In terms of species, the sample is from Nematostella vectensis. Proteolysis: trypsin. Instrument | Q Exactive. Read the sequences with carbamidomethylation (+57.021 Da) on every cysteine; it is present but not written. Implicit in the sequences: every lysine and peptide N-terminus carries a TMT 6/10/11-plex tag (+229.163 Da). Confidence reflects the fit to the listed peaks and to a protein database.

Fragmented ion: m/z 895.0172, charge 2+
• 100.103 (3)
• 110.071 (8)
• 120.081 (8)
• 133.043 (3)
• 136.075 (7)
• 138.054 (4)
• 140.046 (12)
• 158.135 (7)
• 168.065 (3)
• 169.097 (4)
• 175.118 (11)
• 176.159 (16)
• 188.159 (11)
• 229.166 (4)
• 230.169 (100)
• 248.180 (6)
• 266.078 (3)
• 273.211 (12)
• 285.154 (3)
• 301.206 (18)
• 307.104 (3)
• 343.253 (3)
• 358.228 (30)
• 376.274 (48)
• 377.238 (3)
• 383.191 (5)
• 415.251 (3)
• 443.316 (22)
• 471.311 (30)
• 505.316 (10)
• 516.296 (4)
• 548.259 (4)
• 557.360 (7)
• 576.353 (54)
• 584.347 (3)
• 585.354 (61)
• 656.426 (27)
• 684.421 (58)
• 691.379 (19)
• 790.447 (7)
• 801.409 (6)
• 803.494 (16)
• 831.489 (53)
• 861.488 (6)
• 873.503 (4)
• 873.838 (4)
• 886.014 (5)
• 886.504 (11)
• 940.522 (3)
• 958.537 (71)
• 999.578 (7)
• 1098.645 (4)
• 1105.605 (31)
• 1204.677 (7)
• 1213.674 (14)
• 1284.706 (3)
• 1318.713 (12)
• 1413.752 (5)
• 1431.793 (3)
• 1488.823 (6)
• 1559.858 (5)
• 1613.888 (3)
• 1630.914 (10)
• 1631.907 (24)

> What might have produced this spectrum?
#1 AGINVFPAVDAEK: confident

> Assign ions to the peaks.
- whole tag, 230.169
- y(7), 958.537
- b(4), 585.354
- b(5), 684.421
- y(3), 576.353
- b(6), 831.489
- y(1), 376.274
- y(8), 1105.605
- b(2), 358.228
- b(3), 471.311
- a(5), 656.426
- a(3), 443.316
- y(4), 691.379
- b(1), 301.206
- a(6), 803.494
- b(10), 1213.674
- y(10), 1318.713
- a(1), 273.211
- p-NH3++, 886.504
- y(2), 505.316
- Imm-F, 120.081
- b(8), 999.578
- y(5), 790.447
- y(9), 1204.677
- a(4), 557.360
- y(12), 1488.823
- y(6), 861.488
- b(12), 1413.752
- p-H2O++, 886.014
- internal PAVD, 383.191
- b(9), 1098.645
- internal PA, 169.097
- b(11), 1284.706
- y(11), 1431.793
- internal GIN, 285.154
- y(7)-H2O, 940.522

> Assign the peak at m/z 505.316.
The signal at m/z 505.316 is annotated y(2): the last 2 residues (EK), charge 1+.

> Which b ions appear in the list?
b1, b2, b3, b4, b5, b6, b8, b9, b10, b11 and b12.